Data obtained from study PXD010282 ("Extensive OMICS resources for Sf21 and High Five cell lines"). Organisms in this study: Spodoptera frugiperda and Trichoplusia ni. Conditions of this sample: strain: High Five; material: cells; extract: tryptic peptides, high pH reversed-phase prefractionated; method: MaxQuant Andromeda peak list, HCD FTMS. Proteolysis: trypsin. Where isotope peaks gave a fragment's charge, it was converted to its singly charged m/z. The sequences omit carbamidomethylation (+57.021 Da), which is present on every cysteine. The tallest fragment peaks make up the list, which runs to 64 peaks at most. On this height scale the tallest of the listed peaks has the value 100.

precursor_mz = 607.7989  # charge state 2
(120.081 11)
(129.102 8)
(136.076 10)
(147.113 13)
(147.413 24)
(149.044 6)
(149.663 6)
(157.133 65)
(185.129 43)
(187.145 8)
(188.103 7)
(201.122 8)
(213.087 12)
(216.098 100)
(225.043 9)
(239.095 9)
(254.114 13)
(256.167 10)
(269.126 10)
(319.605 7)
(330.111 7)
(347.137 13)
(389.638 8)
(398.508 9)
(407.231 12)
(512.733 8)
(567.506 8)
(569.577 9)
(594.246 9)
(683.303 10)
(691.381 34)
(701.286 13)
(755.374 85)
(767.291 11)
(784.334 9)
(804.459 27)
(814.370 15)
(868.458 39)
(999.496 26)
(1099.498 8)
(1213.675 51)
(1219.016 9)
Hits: {"TNMLSNFM[+15.9949]IK": "99%"}
PTMs: oxidation on M8 | Formula: C52H87N13O16S2 | Monoisotopic mass: 1213.5835 Da | Explained intensity: 44% | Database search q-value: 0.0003 | Protein match: Chromatin assembly factor 1 subunit A-like (LOC113503548, A0A7E5WM03) | Species: Trichoplusia ni | Order not shown by the fragments: T1-N2, S5-F7, M8-I9
Annotated peaks:
(120.081 11) <imm F>
(129.102 8) <y1-18>
(136.076 10) <?>
(147.113 13) <y1>
(147.413 24) <?>
(149.044 6) <?>
(149.663 6) <?>
(157.133 65) <?>
(185.129 43) <?>
(187.145 8) <?>
(188.103 7) <a2>
(201.122 8) <?>
(213.087 12) <?>
(216.098 100) <b2>
(225.043 9) <?>
(239.095 9) <?>
(254.114 13) <?>
(256.167 10) <?>
(269.126 10) <?>
(319.605 7) <?>
(330.111 7) <b3-17>
(347.137 13) <b3>
(389.638 8) <?>
(398.508 9) <?>
(407.231 12) <y3>
(512.733 8) <?>
(567.506 8) <?>
(569.577 9) <?>
(594.246 9) <?>
(683.303 10) <?>
(691.381 34) <?>
(701.286 13) <?>
(755.374 85) <y6>
(767.291 11) <?>
(784.334 9) <?>
(804.459 27) <y7-64>
(814.370 15) <?>
(868.458 39) <y7>
(999.496 26) <y8>
(1099.498 8) <?>
(1213.675 51) <?>
(1219.016 9) <?>